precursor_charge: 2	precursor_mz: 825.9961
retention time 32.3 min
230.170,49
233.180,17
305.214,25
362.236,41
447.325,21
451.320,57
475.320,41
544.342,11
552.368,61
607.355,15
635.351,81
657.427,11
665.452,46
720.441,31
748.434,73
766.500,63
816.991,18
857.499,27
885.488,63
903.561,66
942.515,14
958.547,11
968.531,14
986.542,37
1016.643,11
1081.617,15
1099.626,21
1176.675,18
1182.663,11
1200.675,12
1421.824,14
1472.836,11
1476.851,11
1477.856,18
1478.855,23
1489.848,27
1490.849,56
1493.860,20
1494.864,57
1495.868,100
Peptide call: (tmtpro)-GIC(cam)IHTLTK(tmtpro), 99%
Monoisotopic mass: 1649.9784 Da | Share of listed intensity explained: 67% | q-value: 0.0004 | Source protein: F-box-like/WD repeat-containing protein TBL1XR1 (TBL1XR1, Q9BZK7) | Observed mass: 1649.978 Da
What each peak is: 635.351 = b3, 748.434 = b4, 903.561 = y5, 766.500 = y4, 885.488 = b5, 552.368 = y2, 451.320 = y1, 665.452 = y3, 362.236 = b1, 475.320 = b2, 986.542 = b6, 720.441 = a4, 857.499 = a5, 305.214 = whole tag, 447.325 = a2, 1099.626 = b7, 816.991 = precursor-H2O²⁺, 1176.675 = y7, 1081.617 = b7-H2O, 607.355 = a3, 968.531 = b6-H2O, 1200.675 = b8, 1016.643 = y6, 958.547 = a6, 1182.663 = b8-H2O

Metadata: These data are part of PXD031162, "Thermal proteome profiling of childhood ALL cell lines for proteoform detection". Sample origin: Homo sapiens. Thermal proteome profiling of 20 childhood B cell precursor acute lymphoblastic leukemia cell lines was used to detect functional proteoform groups from peptide melting curves and to link proteoform thermal stability to drug sensitivity. Each TMTpro 16-plex set combines eight heating temperatures (41–63 °C) of two cell lines and was deeply fractionated by HiRIEF before LC-MS/MS. The sample: material: cells; health: childhood B cell precursor acute lymphoblastic leukemia; extract: soluble protein after heat treatment; fraction: 56. The proteins were cleaved with trypsin. Peptides were fragmented with HCD and the spectra were recorded on Q Exactive HF.